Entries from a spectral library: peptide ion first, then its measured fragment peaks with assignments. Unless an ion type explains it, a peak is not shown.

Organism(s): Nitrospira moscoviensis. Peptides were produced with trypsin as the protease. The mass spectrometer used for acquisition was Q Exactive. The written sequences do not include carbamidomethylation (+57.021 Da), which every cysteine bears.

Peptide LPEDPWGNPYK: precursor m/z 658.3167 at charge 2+
102.055=64 immonium E
129.102=131 y1-H2O
130.086=121 y1-NH3
136.075=39 immonium Y
147.112=233 y1
159.090=65 immonium W
183.148=365 a2
199.106=515 int PE-CO
211.143=257 b2
213.085=25 int DP
227.101=497 int PE
233.127=140 int PY-CO
245.075=33 int ED
256.143=86 int PW-CO
261.122=102 int PY
284.138=128 int PW
310.174=101 y2
322.174=29 b3-H2O
324.116=39 int PED-H2O
340.185=81 b3
341.158=34 int PWG
342.127=1000 int PED
358.148=39 int WGN
389.216=41 y3-H2O
399.163=33 int DPW
407.226=498 y3
431.214=112 y7(2+)
439.179=37 int PEDP
504.242=70 y4-NH3
521.268=83 y4
552.257=33 b5
561.263=30 y5-NH3
578.289=267 y5
601.774=255 y10(2+)
764.367=130 y6
844.398=62 y7-NH3
861.419=947 y7
892.378=29 b8-NH3
909.405=63 b8
958.433=28 y8-H2O
959.415=31 y8-NH3
976.445=274 y8
1087.470=35 y9-H2O
1105.487=214 y9
1202.536=64 y10
Confidence: 99%

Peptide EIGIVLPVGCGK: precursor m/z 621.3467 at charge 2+
86.097=697 immonium L/I
102.055=106 a1
129.102=56 y1-H2O
130.086=33 y1-NH3
143.117=311 int IG-CO
147.112=53 y1
169.132=61 int PV-CO
171.111=73 int IG
185.164=66 int IV-CO
197.127=251 int PV
204.133=69 y2
213.158=64 int IV
215.138=690 a2
225.122=266 b2-H2O
243.133=128 b2
254.149=107 int PVG
270.179=113 int GIV
282.143=142 b3-H2O
284.196=29 int IGI
300.153=234 b3
309.156=49 y6(2+)
364.163=108 y3
367.232=303 int LPVG
383.262=44 int IGIV
385.243=52 a4
395.226=154 b4-H2O
413.237=53 b4
414.178=73 int PVGC
421.184=391 y4
520.255=77 y5
617.305=1000 y6
730.388=313 y7
829.455=204 y8
999.559=97 y10
Confidence: 99%

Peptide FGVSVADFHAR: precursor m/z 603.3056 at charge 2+
110.071=448 immonium H
112.087=79 immonium R-NH3
120.080=1000 immonium F
129.102=509 int GV-CO
157.097=73 int GV
159.112=125 int VS-CO
169.096=186 int VS-H2O
175.118=366 y1
177.101=107 a2
187.107=90 int VS
205.096=340 b2
209.102=113 int HA
246.155=96 y2
373.184=143 b4-H2O
530.283=397 y4
645.306=202 y5
716.346=501 y6
815.406=200 y7
902.442=434 y8
Confidence: 99%

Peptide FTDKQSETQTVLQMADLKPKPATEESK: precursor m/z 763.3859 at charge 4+
212.102=98 int TQ-H2O
221.127=254 a2
226.154=99 int KP
230.112=152 int TQ
234.144=247 y2
242.149=262 int LQ
242.185=70 int LK
244.128=68 int DK
249.122=142 b2
318.109=186 int MAD
345.176=76 y3-H2O
431.192=70 int MADL
446.166=66 int QMAD
460.210=88 b8-H2O(2+)
469.218=75 b8(2+)
524.236=90 b9-H2O(2+)
528.227=65 int PATEE
533.243=61 b9(2+)
574.762=368 b10-H2O(2+)
583.768=139 b10(2+)
593.274=101 y5
602.288=89 b5-H2O
614.349=107 y11(2+)
620.301=128 b5
624.293=63 b11-H2O(2+)
707.382=183 y13(2+)
761.363=588 y7
772.899=318 y14(2+)
818.361=84 b7-H2O
819.387=63 b14(2+)
827.922=141 y15-H2O(2+)
828.419=323 y15-NH3(2+)
836.373=213 b7
836.927=260 y15(2+)
893.470=484 y16(2+)
919.409=123 b8-H2O
937.422=146 b8
943.003=137 y17(2+)
986.509=1000 y9
993.527=143 y18(2+)
1065.476=68 b9
1114.607=172 y10
1148.515=130 b10-H2O
1166.523=67 b10
1227.687=141 y11
1342.714=81 y12
1413.756=94 y13
1544.786=86 y14
Confidence: 99%

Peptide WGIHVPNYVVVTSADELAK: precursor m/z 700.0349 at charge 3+
147.112=158 y1
159.091=577 immonium W
171.148=328 int VV-CO
199.143=181 int VV
201.122=103 y2-NH3
209.139=68 int HV-CO
212.102=167 int PN
218.149=269 y2
237.133=166 int HV
245.075=186 int DE
274.102=118 int SAD
308.170=131 int GIH
316.112=115 int ADE
331.232=256 y3
358.159=128 int DEL
394.197=80 b7-NH3(2+)
402.709=87 b7(2+)
403.144=139 int SADE
407.238=205 int GIHV
429.199=114 int ADEL
442.264=100 y4-H2O
460.274=286 y4
466.255=87 a4
474.230=93 int VPNY
475.729=118 b8-NH3(2+)
484.241=315 b8(2+)
494.248=245 b4
533.774=119 b9(2+)
565.321=361 a5
573.296=78 int PNYVV
575.302=229 y5
593.317=1000 b5
646.337=292 y6
733.368=614 y7
787.382=72 b7-NH3
804.410=404 b7
834.415=973 y8
933.483=581 y9
939.477=140 a8
967.473=833 b8
1032.550=451 y10
1038.544=72 a9
1066.541=522 b9
1165.608=184 b10
Confidence: 99%